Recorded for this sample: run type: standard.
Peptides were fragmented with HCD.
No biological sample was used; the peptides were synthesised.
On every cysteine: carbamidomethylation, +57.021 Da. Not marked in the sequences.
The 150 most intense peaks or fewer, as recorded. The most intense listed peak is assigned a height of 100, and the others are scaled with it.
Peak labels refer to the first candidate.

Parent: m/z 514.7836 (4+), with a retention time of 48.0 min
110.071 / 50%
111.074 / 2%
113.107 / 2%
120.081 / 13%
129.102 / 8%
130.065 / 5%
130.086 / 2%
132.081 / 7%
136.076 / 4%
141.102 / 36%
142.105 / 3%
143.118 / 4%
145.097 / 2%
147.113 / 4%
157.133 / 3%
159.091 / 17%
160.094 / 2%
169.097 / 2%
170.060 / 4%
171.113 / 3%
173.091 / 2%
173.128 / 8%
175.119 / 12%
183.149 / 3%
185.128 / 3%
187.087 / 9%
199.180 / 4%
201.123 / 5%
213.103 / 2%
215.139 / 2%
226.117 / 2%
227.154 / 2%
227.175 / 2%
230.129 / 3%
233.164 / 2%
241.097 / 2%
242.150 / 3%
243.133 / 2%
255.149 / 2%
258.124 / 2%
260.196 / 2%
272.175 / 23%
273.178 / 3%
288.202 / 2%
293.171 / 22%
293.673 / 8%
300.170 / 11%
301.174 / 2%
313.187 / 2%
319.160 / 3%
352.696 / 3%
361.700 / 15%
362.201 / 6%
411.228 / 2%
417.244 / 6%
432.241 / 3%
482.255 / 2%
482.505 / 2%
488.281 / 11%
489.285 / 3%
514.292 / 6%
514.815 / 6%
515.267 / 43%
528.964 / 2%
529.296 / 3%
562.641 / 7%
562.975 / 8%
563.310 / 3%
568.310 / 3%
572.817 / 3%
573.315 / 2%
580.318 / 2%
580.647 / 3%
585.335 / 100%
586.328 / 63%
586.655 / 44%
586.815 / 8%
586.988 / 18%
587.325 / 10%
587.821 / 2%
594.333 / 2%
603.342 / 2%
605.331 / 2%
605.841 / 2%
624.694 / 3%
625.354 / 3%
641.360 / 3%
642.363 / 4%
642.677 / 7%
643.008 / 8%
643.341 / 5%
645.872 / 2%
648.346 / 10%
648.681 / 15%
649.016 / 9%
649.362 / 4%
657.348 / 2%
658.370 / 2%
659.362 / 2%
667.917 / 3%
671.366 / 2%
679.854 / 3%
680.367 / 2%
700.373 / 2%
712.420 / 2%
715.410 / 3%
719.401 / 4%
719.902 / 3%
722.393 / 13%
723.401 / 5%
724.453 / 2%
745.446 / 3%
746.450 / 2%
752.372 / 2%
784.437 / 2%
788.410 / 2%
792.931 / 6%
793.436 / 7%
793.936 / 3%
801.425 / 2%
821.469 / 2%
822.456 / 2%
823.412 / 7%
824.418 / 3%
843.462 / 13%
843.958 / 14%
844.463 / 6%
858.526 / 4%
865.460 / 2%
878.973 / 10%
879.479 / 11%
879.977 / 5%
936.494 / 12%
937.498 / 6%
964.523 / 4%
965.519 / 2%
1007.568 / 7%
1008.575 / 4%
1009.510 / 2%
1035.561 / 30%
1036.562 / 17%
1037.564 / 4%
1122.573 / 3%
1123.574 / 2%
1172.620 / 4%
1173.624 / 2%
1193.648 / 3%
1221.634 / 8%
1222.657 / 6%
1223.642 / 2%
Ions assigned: 175.119 [y(1)] | 417.244 [y(3)] | 488.281 [y(4)] | 585.335 [y(5)] | 293.171 [y(5)++] | 722.393 [y(6)] | 361.700 [y(6)++] | 821.469 [y(7)] | 645.872 [y(11)++] | 719.401 [y(12)++] | 792.931 [y(13)++] | 528.964 [y(13)+++] | 843.462 [y(14)++] | 562.641 [y(14)+++] | 878.973 [y(15)++] | 648.346 [y(16)+++] | 300.170 [b(2)] | 1122.573 [b(9)] | 568.310 [y(5)-NH3] | 352.696 [y(6)-H2O++] | 272.175 [a(2)] | 141.102 [internal PA-CO] | 145.097 [internal AT-CO] | 157.133 [internal AL-CO] | 169.097 [internal PA] | 173.091 [internal AT] | 185.128 [internal AL] | 215.139 [internal EL-CO] | 230.129 [internal WA-CO] | 243.133 [internal EL] | 258.124 [internal WA] | 110.071 [immonium H] | 120.081 [immonium F] | 159.091 [immonium W] | 111.074 [immonium H M+1] | 142.105 [internal PA-CO M+1] | 160.094 [immonium W M+1] | 273.178 [a(2) M+1] | 293.673 [y(5)++ M+1] | 301.174 [b(2) M+1] | 362.201 [y(6)++ M+1] | 489.285 [y(4) M+1] | 529.296 [y(13)+++ M+1] | 562.975 [y(14)+++ M+1] | 563.310 [y(14)+++ M+2] | 648.681 [y(16)+++ M+1] | 649.016 [y(16)+++ M+2] | 719.902 [y(12)++ M+1] | 723.401 [y(6) M+1] | 793.436 [y(13)++ M+1] | 793.936 [y(13)++ M+2] | 843.958 [y(14)++ M+1] | 844.463 [y(14)++ M+2] | 879.479 [y(15)++ M+1] | 879.977 [y(15)++ M+2] | 1123.574 [b(9) M+1]
Rank 1: LWATFFRAELVHPALER
Match probability: 0.99
Alternatives: none found
Mods: none; Calculated mass: 2055.1054 Da; Precursor error: -0.1 ppm; Order not fixed by the main ion series: R7-E9, L15-E16